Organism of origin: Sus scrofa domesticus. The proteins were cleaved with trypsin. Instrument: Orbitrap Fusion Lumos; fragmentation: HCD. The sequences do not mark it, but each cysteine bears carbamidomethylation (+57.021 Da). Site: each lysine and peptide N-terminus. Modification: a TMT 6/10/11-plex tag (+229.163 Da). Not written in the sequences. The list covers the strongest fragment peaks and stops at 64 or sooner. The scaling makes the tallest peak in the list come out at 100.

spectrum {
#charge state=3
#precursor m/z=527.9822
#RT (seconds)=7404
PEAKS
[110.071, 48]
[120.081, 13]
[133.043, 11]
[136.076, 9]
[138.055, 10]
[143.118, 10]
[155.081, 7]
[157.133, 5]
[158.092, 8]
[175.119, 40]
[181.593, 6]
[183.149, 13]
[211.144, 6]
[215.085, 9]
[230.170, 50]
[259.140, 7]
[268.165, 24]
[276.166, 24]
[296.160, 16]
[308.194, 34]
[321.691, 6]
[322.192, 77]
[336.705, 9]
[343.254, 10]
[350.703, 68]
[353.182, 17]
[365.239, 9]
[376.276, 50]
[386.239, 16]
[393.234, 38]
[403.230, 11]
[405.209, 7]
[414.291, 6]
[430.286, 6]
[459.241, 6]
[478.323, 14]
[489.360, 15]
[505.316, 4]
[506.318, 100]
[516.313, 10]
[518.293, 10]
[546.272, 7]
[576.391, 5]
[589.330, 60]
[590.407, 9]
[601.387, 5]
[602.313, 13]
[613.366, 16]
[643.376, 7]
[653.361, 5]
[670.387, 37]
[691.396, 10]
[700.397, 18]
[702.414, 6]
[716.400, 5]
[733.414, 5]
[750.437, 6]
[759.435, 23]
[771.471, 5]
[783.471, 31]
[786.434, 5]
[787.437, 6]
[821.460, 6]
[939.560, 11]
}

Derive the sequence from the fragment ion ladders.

Converting the precursor at m/z 527.9822 (3+) to neutral mass gives 1580.925 Da.

y series, reading in from the C-terminus, initial value water plus a proton (19.018):
y1 175.119: +156.101 = R
y3 403.230: +228.111 = possibly D + L/I, or E + V, or M + P (order not shown)
y4 516.313: +113.083 = L/I
y5 613.366: +97.053 = P
y6 670.387: +57.021 = G
y7 783.471: +113.084 = L/I
y(n) 939.560: +156.089 = possibly R, or G + V (order not shown)
Last y -> MH+ (whole peptide): 642.37 = an unassigned stretch

b fragments, read from the N-terminus, starting with one proton (1.007):
b1 393.234: +392.227 = Y with the terminal +229.16
b2 506.318: +113.084 = L/I
b3 643.376: +137.058 = H
b4 700.397: +57.021 = G

The complement of y 783.471 lies 99.07 from b 700.397: V

From these steps alone: YLHGVLGPL[gap 228.111]R. Any L could be I.

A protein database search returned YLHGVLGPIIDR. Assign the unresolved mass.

The gap of 228.111 is ID, calculated 228.111.
Its calculated mass is 1580.924 Da, and the precursor gives 1580.925.

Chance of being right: 99%
Ion assignments: 110.071 [immonium H], 136.076 [immonium Y], 155.081 [GP internal], 158.092 [y1-17], 175.119 [y1], 183.149 [PI-28 internal], 211.144 [PI internal], 230.170 [whole tag], 268.165 [LGP internal], 322.192 [b3^2+], 350.703 [b4^2+], 365.239 [a1], 393.234 [b1], 403.230 [y3], 478.323 [a2], 506.318 [b2], 516.313 [y4], 613.366 [y5], 643.376 [b3], 653.361 [y6-17], 670.387 [y6], 700.397 [b4], 783.471 [y7], 939.560 [y9]